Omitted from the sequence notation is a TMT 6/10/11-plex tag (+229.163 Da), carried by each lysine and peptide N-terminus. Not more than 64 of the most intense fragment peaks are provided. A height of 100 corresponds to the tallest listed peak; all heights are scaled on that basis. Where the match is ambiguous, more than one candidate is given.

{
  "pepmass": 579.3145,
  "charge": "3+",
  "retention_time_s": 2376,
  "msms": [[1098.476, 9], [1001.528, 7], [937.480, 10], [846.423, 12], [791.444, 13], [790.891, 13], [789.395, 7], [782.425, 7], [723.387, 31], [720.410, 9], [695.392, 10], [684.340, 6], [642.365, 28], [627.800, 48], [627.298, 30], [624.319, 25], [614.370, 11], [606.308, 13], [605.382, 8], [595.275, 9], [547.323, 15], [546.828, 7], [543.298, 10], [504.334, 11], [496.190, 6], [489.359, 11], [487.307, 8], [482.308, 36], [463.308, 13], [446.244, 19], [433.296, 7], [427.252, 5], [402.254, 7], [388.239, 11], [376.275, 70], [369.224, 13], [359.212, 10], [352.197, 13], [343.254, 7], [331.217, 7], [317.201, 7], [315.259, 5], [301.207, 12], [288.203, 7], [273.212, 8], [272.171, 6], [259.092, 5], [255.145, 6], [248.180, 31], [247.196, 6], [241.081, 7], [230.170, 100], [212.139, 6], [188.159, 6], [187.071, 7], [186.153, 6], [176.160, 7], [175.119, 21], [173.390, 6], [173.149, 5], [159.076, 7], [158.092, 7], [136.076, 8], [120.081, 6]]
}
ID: SEPVM[Oxidation]GVADTQK
Conf.: 0.99
Other candidates: nothing close
Modified residues: oxidation on M5; Molecular formula: C68[13C]8H128N16[15N]2O25S; Precursor mass error: -0.6 ppm; Intensity explained: 38%; Cleavages seen: 11 of 11; Species: Drosophila melanogaster
Peak identities:
- y_1, 376.275
- y_2, 504.334
- y_3, 605.382
- y_4, 720.410
- y_5, 791.444
- b_1, 317.201
- b_2, 446.244
- b_3, 543.298
- b_4, 642.365
- b_5, 789.395
- b_6, 846.423
- y_2-NH3, 487.307
- y_4-NH3^2+, 352.197
- b_6-CH4SO, 782.425
- a_4, 614.370
- whole tag, 230.170

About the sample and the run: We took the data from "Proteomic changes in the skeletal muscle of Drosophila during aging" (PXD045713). Material from Drosophila melanogaster was analysed. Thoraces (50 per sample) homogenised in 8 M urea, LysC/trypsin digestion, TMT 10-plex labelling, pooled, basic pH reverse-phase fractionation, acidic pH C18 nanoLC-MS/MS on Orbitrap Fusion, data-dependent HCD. Recorded for this sample: run type: fraction series; strain: w1118; material: thorax (skeletal muscle), male; mixed conditions: age 1 week and 8 weeks; fraction: 8. The peptides come from proteins digested with trypsin. Fragmentation by HCD; spectra measured on Orbitrap Fusion.